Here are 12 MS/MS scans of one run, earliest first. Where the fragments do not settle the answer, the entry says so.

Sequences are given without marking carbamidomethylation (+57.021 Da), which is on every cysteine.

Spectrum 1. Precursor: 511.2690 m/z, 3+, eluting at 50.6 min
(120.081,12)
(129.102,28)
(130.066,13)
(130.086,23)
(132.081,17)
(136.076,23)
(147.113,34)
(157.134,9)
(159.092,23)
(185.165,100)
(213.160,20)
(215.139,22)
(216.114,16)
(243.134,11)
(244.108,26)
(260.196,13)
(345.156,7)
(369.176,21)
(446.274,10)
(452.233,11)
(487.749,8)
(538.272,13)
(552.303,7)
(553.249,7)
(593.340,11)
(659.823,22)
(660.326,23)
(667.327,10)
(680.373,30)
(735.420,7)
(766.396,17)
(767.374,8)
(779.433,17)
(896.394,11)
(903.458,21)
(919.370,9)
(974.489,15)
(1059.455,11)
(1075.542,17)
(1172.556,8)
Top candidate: VIGWTAHVDEYLK picked at isotope +1 - 99%
Modified residues: none
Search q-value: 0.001
Observed mass: 1530.785 Da (M+1 peak)
Order not fixed by the main ion series: V1-I2, G3-W4, E10-Y11
Matched peaks: 129.10 (y1-H2O); 130.09 (y1-NH3); 136.08 (Y immonium); 147.11 (y1); 159.09 (W immonium); 185.17 (a2); 213.16 (b2); 216.11 (GW-CO internal); 244.11 (GW internal); 260.20 (y2); 345.16 (GWT internal); 452.23 (y7(2+)); 487.75 (y8(2+)); 538.27 (y9(2+)); 552.30 (y4); 659.82 (y11(2+)); 660.33 (y11(2+) iso1); 667.33 (y5); 766.40 (y6); 903.46 (y7); 974.49 (y8); 1075.54 (y9)

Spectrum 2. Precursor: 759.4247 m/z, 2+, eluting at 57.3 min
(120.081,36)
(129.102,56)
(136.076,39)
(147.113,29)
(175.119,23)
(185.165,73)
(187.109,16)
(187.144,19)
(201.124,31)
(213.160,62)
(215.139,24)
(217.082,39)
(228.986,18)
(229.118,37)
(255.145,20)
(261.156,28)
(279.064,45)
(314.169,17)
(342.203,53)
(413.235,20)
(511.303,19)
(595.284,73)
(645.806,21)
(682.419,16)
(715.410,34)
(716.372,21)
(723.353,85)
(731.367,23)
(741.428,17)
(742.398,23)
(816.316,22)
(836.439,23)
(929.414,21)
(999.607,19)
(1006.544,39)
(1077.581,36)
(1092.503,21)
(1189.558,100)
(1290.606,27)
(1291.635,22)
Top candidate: not identified
Observed mass: 1516.835 Da

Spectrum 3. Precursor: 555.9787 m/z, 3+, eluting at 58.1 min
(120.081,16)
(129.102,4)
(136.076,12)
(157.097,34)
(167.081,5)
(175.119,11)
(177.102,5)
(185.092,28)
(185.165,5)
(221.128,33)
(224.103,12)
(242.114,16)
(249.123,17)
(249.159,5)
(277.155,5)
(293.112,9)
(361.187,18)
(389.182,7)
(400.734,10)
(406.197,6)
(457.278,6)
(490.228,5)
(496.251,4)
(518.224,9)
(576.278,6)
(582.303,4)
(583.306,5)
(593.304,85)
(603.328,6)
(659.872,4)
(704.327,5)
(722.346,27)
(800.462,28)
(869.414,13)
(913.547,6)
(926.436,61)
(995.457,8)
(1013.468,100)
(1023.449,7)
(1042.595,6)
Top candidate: none found
Observed mass: 1664.914 Da

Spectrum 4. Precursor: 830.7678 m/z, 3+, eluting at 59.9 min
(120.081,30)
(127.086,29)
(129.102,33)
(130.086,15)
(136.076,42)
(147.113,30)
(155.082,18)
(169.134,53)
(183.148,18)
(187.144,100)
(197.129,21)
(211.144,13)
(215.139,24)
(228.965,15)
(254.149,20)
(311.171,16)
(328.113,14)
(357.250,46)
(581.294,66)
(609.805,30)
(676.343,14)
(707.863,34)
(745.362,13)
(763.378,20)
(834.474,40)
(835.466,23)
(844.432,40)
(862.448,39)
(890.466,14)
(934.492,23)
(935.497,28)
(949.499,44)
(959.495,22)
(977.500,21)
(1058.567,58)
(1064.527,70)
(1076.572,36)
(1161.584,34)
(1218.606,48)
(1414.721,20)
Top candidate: not identified
Observed mass: 2489.282 Da

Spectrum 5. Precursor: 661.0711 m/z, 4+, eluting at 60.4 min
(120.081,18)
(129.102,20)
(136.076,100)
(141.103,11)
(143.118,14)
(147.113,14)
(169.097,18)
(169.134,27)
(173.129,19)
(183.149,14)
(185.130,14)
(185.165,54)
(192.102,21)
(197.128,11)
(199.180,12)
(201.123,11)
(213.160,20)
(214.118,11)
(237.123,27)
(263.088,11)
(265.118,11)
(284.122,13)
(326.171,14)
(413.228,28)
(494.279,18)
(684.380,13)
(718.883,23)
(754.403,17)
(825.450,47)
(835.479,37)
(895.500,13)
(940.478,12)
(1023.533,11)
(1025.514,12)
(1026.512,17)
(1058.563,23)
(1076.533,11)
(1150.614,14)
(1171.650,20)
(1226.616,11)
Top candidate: YTDPAYLAQHAMEPLDPEFYK[+14.0157]K - 30%; or YTDPAYLAQHAMEPLDPE[+14.0157]FYKK - 10%
Observed mass: 2640.255 Da
Matched peaks (first sequence): 120.08 (F immonium); 129.10 (y1-H2O); 136.08 (Y immonium); 147.11 (y1); 237.12 (a2); 265.12 (b2); 284.12 (DPA internal); 326.17 (PLD internal); 413.23 (y6(2+)); 825.45 (y6); 940.48 (y7); 1150.61 (y9)

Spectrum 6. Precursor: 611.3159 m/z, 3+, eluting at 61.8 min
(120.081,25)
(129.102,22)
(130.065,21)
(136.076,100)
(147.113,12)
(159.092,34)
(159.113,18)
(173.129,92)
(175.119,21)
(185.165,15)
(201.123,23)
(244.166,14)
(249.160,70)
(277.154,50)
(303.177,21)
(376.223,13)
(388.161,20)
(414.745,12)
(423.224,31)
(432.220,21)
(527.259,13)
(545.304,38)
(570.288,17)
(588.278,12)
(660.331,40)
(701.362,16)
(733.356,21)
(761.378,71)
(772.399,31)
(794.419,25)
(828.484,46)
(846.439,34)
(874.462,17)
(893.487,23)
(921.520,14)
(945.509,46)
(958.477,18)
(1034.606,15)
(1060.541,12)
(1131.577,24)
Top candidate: SIYSHIAWLTDIEQR - 99%
Modified residues: none
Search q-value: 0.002
Observed mass: 1830.926 Da
Order not fixed by the main ion series: S1-I2, Y3-H5
Matched peaks: 136.08 (Y immonium); 159.09 (W immonium); 173.13 (a2); 175.12 (y1); 201.12 (b2); 249.16 (IY-CO internal); 277.15 (IY internal); 303.18 (y2); 388.16 (YSH internal); 432.22 (y3); 545.30 (y4); 588.28 (b5); 660.33 (y5); 701.36 (b6); 761.38 (y6); 772.40 (b7); 874.46 (y7); 958.48 (b8); 1060.54 (y8); 1131.58 (y9)

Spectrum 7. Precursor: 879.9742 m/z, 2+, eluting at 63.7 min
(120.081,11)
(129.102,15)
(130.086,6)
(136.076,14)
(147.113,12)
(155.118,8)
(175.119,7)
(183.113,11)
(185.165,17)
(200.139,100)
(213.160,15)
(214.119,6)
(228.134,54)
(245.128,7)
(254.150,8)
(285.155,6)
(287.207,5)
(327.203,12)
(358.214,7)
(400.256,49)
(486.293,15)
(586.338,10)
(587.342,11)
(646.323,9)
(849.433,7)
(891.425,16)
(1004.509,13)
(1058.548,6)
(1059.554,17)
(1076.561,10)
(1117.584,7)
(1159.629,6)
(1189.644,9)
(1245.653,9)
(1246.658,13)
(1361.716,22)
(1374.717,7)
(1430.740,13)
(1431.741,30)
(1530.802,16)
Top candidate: NIVGGASVTEELWPGVK picked at isotope +3 - 90%
Modified residues: none
Observed mass: 1757.934 Da (M+3 peak)
Order not fixed by the main ion series: N1-I2, G4-V8, T9-L12, P14-V16
Matched peaks: 129.10 (y1-H2O); 130.09 (y1-NH3); 147.11 (y1); 185.17 (IV-CO internal); 200.14 (a2); 213.16 (IV internal); 214.12 (VGG internal); 228.13 (b2); 254.15 (PGV internal); 285.16 (VGGA internal); 327.20 (b3); 400.26 (y4); 586.34 (y5); 587.34 (y5 iso1); 1058.55 (y9); 1059.55 (y9 iso1)

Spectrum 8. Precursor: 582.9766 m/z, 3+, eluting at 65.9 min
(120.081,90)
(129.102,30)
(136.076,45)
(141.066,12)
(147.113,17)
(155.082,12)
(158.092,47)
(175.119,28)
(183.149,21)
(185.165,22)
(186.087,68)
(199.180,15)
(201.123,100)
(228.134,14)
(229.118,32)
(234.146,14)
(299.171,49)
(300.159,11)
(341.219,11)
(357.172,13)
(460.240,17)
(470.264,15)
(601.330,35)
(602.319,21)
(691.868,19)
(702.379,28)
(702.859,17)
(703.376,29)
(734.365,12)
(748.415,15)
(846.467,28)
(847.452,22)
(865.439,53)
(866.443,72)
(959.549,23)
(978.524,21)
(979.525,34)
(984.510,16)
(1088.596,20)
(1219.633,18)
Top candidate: DIIGQMELDEVLSKR picked at isotope +1 - 99%
Modified residues: none
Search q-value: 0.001
Observed mass: 1745.908 Da (M+1 peak)
Order not fixed by the main ion series: D1-I2, G4-Q5, D9-K14
Matched peaks: 158.09 (y1-NH3); 175.12 (y1); 201.12 (a2); 229.12 (b2); 299.17 (IGQ internal); 702.86 (y12(2+)); 846.47 (y7); 959.55 (y8); 1088.60 (y9); 1219.63 (y10)

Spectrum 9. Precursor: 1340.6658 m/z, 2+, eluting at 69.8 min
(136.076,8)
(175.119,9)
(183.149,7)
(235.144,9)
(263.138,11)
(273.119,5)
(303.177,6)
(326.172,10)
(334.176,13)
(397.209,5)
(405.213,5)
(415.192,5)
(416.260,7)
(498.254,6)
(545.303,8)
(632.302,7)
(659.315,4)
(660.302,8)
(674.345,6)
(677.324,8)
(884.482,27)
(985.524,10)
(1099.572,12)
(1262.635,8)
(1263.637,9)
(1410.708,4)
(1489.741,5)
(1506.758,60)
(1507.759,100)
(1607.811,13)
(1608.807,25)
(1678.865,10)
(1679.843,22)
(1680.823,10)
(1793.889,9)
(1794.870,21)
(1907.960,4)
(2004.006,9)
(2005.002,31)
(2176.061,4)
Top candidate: unknown
Observed mass: 2679.317 Da

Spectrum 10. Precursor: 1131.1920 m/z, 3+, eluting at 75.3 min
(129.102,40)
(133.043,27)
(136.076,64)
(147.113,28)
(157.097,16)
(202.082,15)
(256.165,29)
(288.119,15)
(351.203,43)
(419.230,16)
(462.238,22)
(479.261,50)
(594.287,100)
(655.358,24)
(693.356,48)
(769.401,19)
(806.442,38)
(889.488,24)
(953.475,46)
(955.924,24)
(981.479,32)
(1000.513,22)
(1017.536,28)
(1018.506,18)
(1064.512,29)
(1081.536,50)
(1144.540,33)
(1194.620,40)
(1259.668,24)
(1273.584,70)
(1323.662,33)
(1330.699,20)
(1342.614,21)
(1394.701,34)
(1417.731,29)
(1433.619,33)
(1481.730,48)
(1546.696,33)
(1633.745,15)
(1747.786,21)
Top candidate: GVVYIHGGPDYECLSN[+0.9840]YSAEIQMLVDQGFK picked at isotope +1 - 75%; or GVVYIHGGPDYECLSNYSAEIQ[+0.9840]MLVDQGFK picked at isotope +1 - 10%
Observed mass: 3390.554 Da (M+1 peak)
Matched peaks (first sequence): 129.10 (a2); 133.04 (C(cam) immonium); 136.08 (Y immonium); 147.11 (y1); 157.10 (b2); 256.17 (b3); 288.12 (SAE internal); 351.20 (y3); 419.23 (b4); 462.24 (y4-NH3); 479.26 (y4); 594.29 (y5); 693.36 (y6); 806.44 (y7)

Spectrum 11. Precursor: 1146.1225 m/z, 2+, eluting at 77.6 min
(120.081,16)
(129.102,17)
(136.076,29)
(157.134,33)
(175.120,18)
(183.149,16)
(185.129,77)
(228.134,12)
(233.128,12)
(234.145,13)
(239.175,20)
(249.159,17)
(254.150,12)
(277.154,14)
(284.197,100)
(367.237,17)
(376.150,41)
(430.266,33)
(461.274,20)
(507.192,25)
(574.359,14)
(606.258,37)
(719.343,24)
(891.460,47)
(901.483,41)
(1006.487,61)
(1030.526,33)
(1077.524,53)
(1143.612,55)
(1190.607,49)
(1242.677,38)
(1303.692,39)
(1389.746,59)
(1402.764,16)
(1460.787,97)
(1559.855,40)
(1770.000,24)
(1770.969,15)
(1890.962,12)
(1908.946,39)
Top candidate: ALVVPYDMVILAN[+0.9840]GMELGLGSK - 70%
Observed mass: 2290.230 Da
Matched peaks: 129.10 (y1-H2O); 136.08 (Y immonium); 157.13 (a2); 185.13 (b2); 228.13 (GLG internal); 234.15 (y2); 284.20 (b3); 376.15 (PYD internal); 461.27 (y5); 507.19 (PYDM internal); 574.36 (y6); 606.26 (PYDMV internal); 719.34 (PYDMVI internal); 891.46 (y9); 1006.49 (y10); 1077.52 (y11); 1190.61 (y12); 1303.69 (y13); 1402.76 (y14); 1908.95 (y18)

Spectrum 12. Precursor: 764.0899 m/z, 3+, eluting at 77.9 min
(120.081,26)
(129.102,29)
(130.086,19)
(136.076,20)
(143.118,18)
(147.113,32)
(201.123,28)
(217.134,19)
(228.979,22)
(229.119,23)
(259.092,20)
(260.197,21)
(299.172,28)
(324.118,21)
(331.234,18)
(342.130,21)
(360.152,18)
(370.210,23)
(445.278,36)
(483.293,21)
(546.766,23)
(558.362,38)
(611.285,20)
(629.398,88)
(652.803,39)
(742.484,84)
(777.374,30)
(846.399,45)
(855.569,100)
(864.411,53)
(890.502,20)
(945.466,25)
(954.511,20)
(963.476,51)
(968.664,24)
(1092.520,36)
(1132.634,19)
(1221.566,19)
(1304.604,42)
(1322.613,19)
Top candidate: NYK[+14.0157]EDLSVEETILLALNALK - 45%; or NYKED[+14.0157]LSVEETILLALNALK - 30%; or NYKE[+14.0157]DLSVEETILLALNALK - 15%
Observed mass: 2289.248 Da
Matched peaks (first sequence): 129.10 (y1-H2O); 130.09 (y1-NH3); 136.08 (Y immonium); 147.11 (y1); 201.12 (LS internal); 229.12 (DL internal); 259.09 (EE internal); 260.20 (y2); 299.17 (ALN internal); 331.23 (y3); 370.21 (ALNA internal); 445.28 (y4); 546.77 (b9(2+)); 558.36 (y5); 611.29 (b10(2+)); 629.40 (y6); 652.80 (b11-H2O(2+)); 742.48 (y7); 777.37 (b6); 846.40 (b7-H2O); 855.57 (y8); 864.41 (b7); 945.47 (b8-H2O); 963.48 (b8); 1092.52 (b9); 1221.57 (b10); 1304.60 (b11-H2O); 1322.61 (b11)

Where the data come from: Conditions of this sample: organism: Metallosphaera javensis and Candidatus Micrarchaeota ARM-1; material: whole cells; treatment: co-culture with symbiont ARM-1. The proteins underwent trypsin digestion. MS2 spectra: HCD, acquired on Orbitrap Exploris 480.